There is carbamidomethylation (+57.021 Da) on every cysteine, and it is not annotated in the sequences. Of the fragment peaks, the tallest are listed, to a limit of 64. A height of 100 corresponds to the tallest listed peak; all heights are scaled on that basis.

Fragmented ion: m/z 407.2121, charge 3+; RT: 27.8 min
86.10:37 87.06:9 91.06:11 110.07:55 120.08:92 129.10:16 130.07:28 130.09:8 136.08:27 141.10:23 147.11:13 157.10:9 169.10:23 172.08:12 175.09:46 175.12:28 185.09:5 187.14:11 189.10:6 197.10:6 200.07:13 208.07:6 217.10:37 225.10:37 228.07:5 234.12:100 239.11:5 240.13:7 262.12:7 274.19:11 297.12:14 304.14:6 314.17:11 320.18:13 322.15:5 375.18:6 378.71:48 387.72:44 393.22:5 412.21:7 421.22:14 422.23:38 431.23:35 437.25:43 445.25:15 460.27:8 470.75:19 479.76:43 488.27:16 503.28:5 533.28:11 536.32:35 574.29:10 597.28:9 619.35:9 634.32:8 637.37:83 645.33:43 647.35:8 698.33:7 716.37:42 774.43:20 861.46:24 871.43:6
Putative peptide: NFPSHTVYVR
Reliability: secure, 99%
Molecular formula: C56H82N16O15 | Theoretical neutral mass: 1218.6146 Da | Precursor mass error: -0.1 ppm | Backbone bonds with an ion: 8 of 9 | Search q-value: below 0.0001 | Protein match: Titin (Ttn, A2ASS6) | Organism: Mus musculus | Stretches of unproven order: N1-F2
Ions assigned:
86.10 37 n/a
87.06 9 a1+
91.06 11 n/a
110.07 55 imm(H)
120.08 92 imm(F)
129.10 16 n/a
130.07 28 n/a
130.09 8 n/a
136.08 27 imm(Y)
141.10 23 n/a
147.11 13 n/a
157.10 9 internal PS-CO
169.10 23 n/a
172.08 12 n/a
175.09 46 n/a
175.12 28 y1+
185.09 5 internal PS
187.14 11 n/a
189.10 6 n/a
197.10 6 internal SH-CO
200.07 13 n/a
208.07 6 n/a
217.10 37 n/a
225.10 37 internal SH
228.07 5 n/a
234.12 100 a2+
239.11 5 internal HT
240.13 7 n/a
262.12 7 b2+
274.19 11 y2+
297.12 14 n/a
304.14 6 internal PSH-H2O
314.17 11 n/a
320.18 13 y8+++
322.15 5 internal PSH
375.18 6 n/a
378.71 48 y6-H2O++
387.72 44 y6++
393.22 5 n/a
412.21 7 n/a
421.22 14 n/a
422.23 38 y7-H2O++
431.23 35 y7++
437.25 43 y3+
445.25 15 n/a
460.27 8 n/a
470.75 19 y8-H2O++
479.76 43 y8++
488.27 16 n/a
503.28 5 n/a
533.28 11 n/a
536.32 35 y4+
574.29 10 n/a
597.28 9 n/a
619.35 9 y5-H2O+
634.32 8 n/a
637.37 83 y5+
645.33 43 n/a
647.35 8 n/a
698.33 7 n/a
716.37 42 n/a
774.43 20 y6+
861.46 24 y7+
871.43 6 n/a

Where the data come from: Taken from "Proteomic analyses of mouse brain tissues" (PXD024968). Sampled organism(s): Mus musculus. The digesting enzyme was trypsin. Instrument used: Q Exactive HF. Fragmentation used: HCD.